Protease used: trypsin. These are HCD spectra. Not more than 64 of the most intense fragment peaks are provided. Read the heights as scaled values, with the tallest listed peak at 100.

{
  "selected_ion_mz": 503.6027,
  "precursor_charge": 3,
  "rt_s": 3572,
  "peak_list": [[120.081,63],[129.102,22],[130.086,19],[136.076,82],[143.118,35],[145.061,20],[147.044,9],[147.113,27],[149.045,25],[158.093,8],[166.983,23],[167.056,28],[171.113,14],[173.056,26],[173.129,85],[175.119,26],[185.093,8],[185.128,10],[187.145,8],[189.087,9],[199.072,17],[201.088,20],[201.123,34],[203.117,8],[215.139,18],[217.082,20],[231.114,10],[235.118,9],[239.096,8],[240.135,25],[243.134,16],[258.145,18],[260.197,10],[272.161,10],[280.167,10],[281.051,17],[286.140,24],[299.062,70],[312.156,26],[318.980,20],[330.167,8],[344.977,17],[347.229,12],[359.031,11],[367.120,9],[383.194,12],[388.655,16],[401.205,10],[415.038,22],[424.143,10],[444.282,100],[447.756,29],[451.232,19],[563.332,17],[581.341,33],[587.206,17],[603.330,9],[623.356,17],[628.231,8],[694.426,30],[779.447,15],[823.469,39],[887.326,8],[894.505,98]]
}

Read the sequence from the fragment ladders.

The precursor ion (m/z 503.6027, charge 3+) has a neutral mass of 1507.786 Da.

With water plus a proton (19.018) as the starting point, the y ladder from the C-terminus reads:
y1 147.113: +128.095 = K
y2 260.197: +113.084 = L/I
y3 347.229: +87.032 = S
y4 444.282: +97.053 = P
y5 581.341: +137.059 = H
y6 694.426: +113.085 = L/I
y7 823.469: +129.043 = E
y8 894.505: +71.036 = A
From the last y ion to the intact peptide (MH+): 614.29 = unidentified residues

b series (read from the N-terminus; start 1.007, a proton):
b2 173.056: +172.049 = tentatively D + G, order unknown
b3 286.140: +113.084 = L/I

Between the cleavages of b 286.140 and y 894.505, by the precursor mass: 329.16 = unidentified residues

These singly charged ions give only part of the sequence: <gap 172.049>L<gap 329.16>AELHPSLK. I and L are not distinguished.

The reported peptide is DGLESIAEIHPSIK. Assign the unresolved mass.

The gap of 172.049 is DG, calculated 172.048.
The gap of 329.16 is ESI, calculated 329.159.
Whole peptide: calculated 1507.788 Da, measured 1507.786.

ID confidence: almost certain
What each peak is: y1-H2O = 129.102, y1-NH3 = 130.086, a2 = 145.061, y1 = 147.113, b2 = 173.056, a3 = 258.145, y2 = 260.197, SIA internal = 272.161, b3 = 286.140, LES-H2O internal = 312.156, LES internal = 330.167, y3 = 347.229, ESIA internal = 401.205, y4 = 444.282, y8(2+) = 447.756, AEIH internal = 451.232, y5-H2O = 563.332, y5 = 581.341, y11-H2O(2+) = 603.330, y6 = 694.426, y7 = 823.469, y8 = 894.505